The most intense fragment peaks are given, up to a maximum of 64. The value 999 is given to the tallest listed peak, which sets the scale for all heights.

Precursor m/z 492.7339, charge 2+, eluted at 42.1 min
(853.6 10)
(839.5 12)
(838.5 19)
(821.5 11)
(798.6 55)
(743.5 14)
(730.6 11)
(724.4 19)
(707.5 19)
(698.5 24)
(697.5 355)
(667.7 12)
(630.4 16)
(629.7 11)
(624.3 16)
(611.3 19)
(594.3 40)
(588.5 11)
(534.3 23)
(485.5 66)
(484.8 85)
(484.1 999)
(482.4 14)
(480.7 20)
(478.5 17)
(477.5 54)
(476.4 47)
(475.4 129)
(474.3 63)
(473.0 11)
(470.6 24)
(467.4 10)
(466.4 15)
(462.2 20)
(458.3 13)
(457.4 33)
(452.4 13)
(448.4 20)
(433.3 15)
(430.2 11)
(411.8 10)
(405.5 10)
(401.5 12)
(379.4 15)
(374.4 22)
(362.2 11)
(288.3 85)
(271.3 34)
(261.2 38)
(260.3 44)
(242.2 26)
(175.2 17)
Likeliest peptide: WTYC[Carbamidomethyl]INK
ID confidence: very strong, 99%
Close rivals: n/a
Modified residues: carbamidomethylation on C4; Elemental formula: C45H65N11O12S; Monoisotopic mass: 983.4535 Da; Precursor mass error: -0.2 ppm; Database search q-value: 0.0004; Observed mass: 983.453 Da
Matched peaks:
484.1,parent-H2O++
697.5,y5+
288.3,b2+
798.6,y6+
260.3,a2+
698.5,y5+ M+1
534.3,y4+
374.4,y3+

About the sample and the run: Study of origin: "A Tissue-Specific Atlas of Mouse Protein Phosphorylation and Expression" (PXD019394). Sample origin: Mus musculus. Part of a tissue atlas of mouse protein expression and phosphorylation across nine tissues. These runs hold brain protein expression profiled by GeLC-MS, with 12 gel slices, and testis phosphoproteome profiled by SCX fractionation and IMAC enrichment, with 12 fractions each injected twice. Sample details: run type: fraction series; material: brain; extract: whole proteome, in-gel tryptic digest; fraction: 1. The protein sample was treated with trypsin for digestion. Instrument and fragmentation method: LTQ Orbitrap, CID. Fragment masses are of low resolution, good to about 0.5 m/z.